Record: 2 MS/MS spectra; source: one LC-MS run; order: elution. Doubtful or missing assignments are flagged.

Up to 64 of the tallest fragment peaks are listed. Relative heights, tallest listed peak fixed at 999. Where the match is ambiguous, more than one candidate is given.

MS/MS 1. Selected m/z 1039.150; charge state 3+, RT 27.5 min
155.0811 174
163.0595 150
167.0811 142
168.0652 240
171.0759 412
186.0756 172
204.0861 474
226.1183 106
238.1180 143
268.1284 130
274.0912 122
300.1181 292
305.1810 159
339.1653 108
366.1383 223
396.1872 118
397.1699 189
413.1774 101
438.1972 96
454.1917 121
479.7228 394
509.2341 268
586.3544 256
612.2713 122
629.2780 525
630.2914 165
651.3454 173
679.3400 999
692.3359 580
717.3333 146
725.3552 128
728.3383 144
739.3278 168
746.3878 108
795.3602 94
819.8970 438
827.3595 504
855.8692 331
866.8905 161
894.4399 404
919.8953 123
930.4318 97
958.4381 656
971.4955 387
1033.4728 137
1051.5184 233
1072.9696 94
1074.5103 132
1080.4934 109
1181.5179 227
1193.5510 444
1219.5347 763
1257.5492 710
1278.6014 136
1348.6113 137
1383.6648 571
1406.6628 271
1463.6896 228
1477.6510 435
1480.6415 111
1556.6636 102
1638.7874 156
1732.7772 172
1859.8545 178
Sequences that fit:
1. ATQSHSISSSSFGAEPSAPGGGGSPGAC(+57.02)PALGTK: highly likely, 90%
Formula: C129H203N39O49S
Calculated monoisotopic mass: 3114.4313 Da
Ion assignments:
- 155.0811: b2-H2O
- 226.1183: internal-APG
- 305.1810: y3
- 413.1774: internal-PGGGGS
- 586.3544: y6
- 612.2713: b6
- 692.3359: y16(2+)
- 725.3552: b7
- 739.3278: b15(2+)
- 746.3878: y7
- 795.3602: b8-NH3
- 819.8970: y19(2+)
- 866.8905: b18(2+)
- 971.4955: y10
- 1033.4728: p-NH3(3+)
- 1072.9696: b24(2+)
- 1348.6113: b14
- 1383.6648: y16
- 1477.6510: b15
- 1638.7874: y19
- 1732.7772: b18

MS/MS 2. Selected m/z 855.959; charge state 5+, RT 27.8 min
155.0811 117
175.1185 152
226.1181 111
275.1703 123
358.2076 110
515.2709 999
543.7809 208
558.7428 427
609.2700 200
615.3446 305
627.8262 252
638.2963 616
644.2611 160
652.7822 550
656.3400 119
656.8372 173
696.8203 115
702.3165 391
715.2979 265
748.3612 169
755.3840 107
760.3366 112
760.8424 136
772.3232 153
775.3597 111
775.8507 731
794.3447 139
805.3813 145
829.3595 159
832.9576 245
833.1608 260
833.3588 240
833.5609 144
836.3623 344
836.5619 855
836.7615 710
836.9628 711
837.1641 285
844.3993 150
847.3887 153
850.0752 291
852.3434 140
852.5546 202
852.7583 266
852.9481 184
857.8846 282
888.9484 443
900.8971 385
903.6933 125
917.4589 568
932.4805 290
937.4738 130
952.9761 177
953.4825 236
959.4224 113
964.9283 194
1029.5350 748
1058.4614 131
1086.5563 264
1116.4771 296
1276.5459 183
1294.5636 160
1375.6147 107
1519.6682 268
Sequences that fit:
1. QPQENTTHVEEVTEAGDS(+79.97)EGEQSYFVSTPDEHPGGHDR: more likely than not, 75%
2. QPQENTTHVEEVT(+79.97)EAGDSEGEQSYFVSTPDEHPGGHDR: less likely, 10%
The site of the modification is ambiguous.
Ion assignments for the leading candidate:
- 175.1185: y1
- 226.1181: b2
- 558.7428: y10(2+)
- 609.2700: y11(2+)
- 638.2963: y6
- 652.7822: y12(2+)
- 696.8203: b12(2+)
- 702.3165: y13(2+)
- 775.3597: y7
- 775.8507: y14(2+)
- 836.3623: p-H3PO4(5+)
- 836.5619: p-H3PO4(5+)+i
- 836.7615: p-H3PO4(5+)+2i
- 836.9628: p-H3PO4(5+)+3i
- 847.3887: b15(2+)
- 852.5546: p-NH3(5+)
- 852.7583: p-NH3(5+)+i
- 900.8971: y16(2+)
- 964.9283: y17(2+)
- 1116.4771: y10
- 1276.5459: b11-NH3
- 1375.6147: b12-NH3

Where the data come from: Proteolytic enzyme: trypsin. Fragmentation = HCD.